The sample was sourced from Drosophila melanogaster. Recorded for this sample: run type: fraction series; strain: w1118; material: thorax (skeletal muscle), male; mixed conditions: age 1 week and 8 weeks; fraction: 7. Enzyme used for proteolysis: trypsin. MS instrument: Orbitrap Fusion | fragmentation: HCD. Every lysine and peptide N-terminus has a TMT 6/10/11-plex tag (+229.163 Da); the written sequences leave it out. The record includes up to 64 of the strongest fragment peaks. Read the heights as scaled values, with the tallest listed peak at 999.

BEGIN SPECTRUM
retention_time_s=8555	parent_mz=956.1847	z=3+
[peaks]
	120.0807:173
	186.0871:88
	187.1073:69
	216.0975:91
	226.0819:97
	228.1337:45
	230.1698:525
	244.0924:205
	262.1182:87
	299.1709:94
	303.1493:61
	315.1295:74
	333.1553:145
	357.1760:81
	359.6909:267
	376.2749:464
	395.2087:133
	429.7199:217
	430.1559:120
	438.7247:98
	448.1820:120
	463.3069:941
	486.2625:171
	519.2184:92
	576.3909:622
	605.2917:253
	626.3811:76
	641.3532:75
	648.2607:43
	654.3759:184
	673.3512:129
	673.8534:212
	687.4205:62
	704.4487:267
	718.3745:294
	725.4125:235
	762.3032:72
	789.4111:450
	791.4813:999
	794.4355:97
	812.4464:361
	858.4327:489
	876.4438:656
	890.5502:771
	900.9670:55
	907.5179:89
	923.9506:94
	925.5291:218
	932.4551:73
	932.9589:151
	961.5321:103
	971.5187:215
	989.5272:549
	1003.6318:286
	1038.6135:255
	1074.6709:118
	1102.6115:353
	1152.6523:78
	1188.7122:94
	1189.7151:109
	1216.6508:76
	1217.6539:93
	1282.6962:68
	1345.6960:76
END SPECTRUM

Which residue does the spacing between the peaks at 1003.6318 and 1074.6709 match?
The distance between the peaks is 71.0391, which fits the residue mass of alanine (A), 71.0371.

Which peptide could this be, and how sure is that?
M(+15.99)GGNLASIINEADFNAIVSQLSK (confidence 99%)

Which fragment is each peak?
120.0807 [immonium F] | 186.0871 [NA internal] | 187.1073 [VS internal] | 216.0975 [SQ internal] | 226.0819 [NE-H2O internal] | 228.1337 [NL internal] | 230.1698 [intact tag] | 244.0924 [NE internal] | 262.1182 [FN internal] | 299.1709 [NLA internal] | 315.1295 [NEA internal] | 333.1553 [FNA internal] | 357.1760 [INE internal] | 376.2749 [y1] | 430.1559 [NEAD internal] | 448.1820 [ADFN internal] | 463.3069 [y2] | 576.3909 [y3] | 605.2917 [b4] | 654.3759 [b5-CH4SO] | 687.4205 [y4-NH3] | 704.4487 [y4] | 718.3745 [b5] | 725.4125 [b6-CH4SO] | 789.4111 [b6] | 791.4813 [y5] | 812.4464 [b7-CH4SO] | 858.4327 [b7-H2O] | 876.4438 [b7] | 890.5502 [y6] | 925.5291 [b8-CH4SO] | 961.5321 [a8] | 971.5187 [b8-H2O] | 989.5272 [b8] | 1003.6318 [y7] | 1038.6135 [b9-CH4SO] | 1074.6709 [y8] | 1102.6115 [b9] | 1152.6523 [b10-CH4SO] | 1188.7122 [y9] | 1189.7151 [y9+i] | 1216.6508 [b10] | 1217.6539 [b10+i] | 1345.6960 [b11]

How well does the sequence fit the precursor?
The calculated m/z comes out at 956.1843, for an error of +0.4 ppm.

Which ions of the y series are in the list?
y1, y2, y3, y4, y5, y6, y7, y8 and y9.